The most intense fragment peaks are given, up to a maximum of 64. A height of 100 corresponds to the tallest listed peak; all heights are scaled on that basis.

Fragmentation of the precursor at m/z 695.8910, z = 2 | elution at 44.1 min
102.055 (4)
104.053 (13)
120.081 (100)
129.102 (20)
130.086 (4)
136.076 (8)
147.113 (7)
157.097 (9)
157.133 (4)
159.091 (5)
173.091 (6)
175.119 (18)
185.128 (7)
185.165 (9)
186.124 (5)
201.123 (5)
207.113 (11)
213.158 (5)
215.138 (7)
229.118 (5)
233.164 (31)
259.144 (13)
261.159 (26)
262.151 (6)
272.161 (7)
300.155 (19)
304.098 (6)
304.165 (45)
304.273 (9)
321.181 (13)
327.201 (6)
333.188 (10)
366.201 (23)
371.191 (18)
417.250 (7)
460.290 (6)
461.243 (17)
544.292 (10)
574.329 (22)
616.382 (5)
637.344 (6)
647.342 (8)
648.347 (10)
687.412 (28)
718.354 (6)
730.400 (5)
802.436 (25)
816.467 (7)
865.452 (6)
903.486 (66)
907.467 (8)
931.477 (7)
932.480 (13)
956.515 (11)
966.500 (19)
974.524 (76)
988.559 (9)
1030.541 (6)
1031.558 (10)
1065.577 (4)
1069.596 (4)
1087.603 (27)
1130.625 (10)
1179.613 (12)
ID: GVFLATDILQASR
Chance of being right: 0.99
Mods: none
Chemical formula: C62H103N17O19
Theoretical neutral mass: 1389.7616 Da
Matched intensity: 62%
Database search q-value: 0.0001
Organism: Toxoplasma gondii
Assigned peaks: {"imm. F": 120.081, "a2": 129.102, "b2": 157.097, "LA-CO internal": 157.133, "AT internal": 173.091, "y1": 175.119, "LA internal": 185.128, "DI-CO internal": 201.123, "DI internal": 229.118, "FL-CO internal": 233.164, "FL internal": 261.159, "y2": 262.151, "b3": 304.165, "y3": 333.188, "b4": 417.250, "y4": 461.243, "y5": 574.329, "y6": 687.412, "y7": 802.436, "y8": 903.486, "y9-H2O": 956.515, "y9": 974.524, "y10-H2O": 1069.596, "y10": 1087.603}

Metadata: The sample is from Toxoplasma gondii GT1. The study characterises Daughter Cell Scaffold proteins (DCS1, DCS2, PP2A-B2/DCS3) needed for cytokinetic abscission in Toxoplasma gondii tachyzoites. HA-tagged auxin-degradable strains and the parental Tir1 strain were used in anti-HA co-immunoprecipitations, with input and bound fractions analysed by mass spectrometry to find interacting partners. Sample conditions: material: tachyzoites. Proteolytic enzyme: trypsin. The measurements were made on Q Exactive.